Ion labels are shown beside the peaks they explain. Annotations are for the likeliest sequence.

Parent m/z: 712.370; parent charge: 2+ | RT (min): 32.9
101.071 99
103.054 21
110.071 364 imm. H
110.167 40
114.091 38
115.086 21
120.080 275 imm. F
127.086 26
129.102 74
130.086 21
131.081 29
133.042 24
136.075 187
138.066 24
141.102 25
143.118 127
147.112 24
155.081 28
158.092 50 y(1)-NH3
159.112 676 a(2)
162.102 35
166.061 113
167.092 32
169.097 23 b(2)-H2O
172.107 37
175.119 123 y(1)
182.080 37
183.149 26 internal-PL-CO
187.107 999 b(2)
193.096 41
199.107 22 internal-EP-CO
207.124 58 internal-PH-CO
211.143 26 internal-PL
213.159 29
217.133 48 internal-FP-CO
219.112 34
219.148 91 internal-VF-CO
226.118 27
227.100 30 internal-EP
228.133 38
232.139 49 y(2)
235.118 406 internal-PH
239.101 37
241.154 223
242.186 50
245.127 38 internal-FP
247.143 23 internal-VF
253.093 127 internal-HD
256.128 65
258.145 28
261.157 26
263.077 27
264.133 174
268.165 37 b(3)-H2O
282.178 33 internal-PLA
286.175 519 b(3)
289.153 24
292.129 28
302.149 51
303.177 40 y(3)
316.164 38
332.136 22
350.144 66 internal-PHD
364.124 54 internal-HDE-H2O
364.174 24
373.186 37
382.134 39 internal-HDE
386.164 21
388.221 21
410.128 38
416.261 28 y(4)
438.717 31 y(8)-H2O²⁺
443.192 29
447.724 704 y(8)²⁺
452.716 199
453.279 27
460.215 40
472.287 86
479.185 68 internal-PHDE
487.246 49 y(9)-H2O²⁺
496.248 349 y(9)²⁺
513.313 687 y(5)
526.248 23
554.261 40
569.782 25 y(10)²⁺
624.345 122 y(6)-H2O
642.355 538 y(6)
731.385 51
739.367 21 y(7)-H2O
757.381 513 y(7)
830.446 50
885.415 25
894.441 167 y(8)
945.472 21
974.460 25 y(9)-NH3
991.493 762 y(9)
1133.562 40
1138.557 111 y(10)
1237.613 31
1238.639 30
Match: SVVFPHDEPLAGR
ID confidence: very strong, 99%
Other contenders: nothing close
Modifications: none
Theoretical neutral mass: 1422.7256 Da
Share of listed intensity explained: 75%
Bond coverage: 11 of 12
Neutral mass: 1422.725 Da
Stretches of unproven order: S1-V2

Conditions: The sample was digested using trypsin. Fragment ions were generated by HCD.